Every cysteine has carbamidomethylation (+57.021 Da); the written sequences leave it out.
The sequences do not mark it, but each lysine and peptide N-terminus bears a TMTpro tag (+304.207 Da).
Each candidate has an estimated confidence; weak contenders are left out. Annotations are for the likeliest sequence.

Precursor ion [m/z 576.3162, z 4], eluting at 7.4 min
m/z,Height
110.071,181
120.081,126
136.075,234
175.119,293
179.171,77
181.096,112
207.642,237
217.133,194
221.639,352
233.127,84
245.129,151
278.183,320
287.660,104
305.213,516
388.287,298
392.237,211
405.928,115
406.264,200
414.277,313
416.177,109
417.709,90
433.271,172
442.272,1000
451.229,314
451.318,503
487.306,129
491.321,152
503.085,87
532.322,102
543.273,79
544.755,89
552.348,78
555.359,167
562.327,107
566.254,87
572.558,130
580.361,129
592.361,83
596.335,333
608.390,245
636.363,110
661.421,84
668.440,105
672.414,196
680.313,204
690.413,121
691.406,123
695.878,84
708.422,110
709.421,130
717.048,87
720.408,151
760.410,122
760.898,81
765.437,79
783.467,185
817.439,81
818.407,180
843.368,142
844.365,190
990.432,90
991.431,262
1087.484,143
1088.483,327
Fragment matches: 175.119 is y1 +R, 451.229 is y3 +FE, 566.254 is y4 +D, 843.368 is y6 +YN, 990.432 is y7 +F, 1087.484 is y8 +P, 442.272 is b1 +H, 221.639 is b1(2+), 555.359 is b2 +L, 278.183 is b2(2+), 668.440 is b3 +L, 783.467 is b4 +D, 392.237 is b4(2+), 608.390 is b5(2+) +K, 405.928 is b5(3+), 487.306 is b7(3+) +PF, 414.277 is a1, 217.133 is internal-PF-28, 245.129 is internal-PF, 661.421 is internal-LDK, 110.071 is imm(H), 120.081 is imm(F), 136.075 is imm(Y), 305.213 is tag ion
Potential peptides:
1) HLLDKPFYNDFER, 99%
Modified residues: only the fixed ones; Elemental formula: C95[13C]14H162N22[15N]4O28; Intensity explained: 49%; Cleavages seen: 10 of 12; Organism: Homo sapiens

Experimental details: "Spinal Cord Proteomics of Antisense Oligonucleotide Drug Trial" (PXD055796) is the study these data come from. Material from Homo sapiens was analysed. Cleavage enzyme: trypsin. Which instrument and fragmentation? Orbitrap Astral and HCD.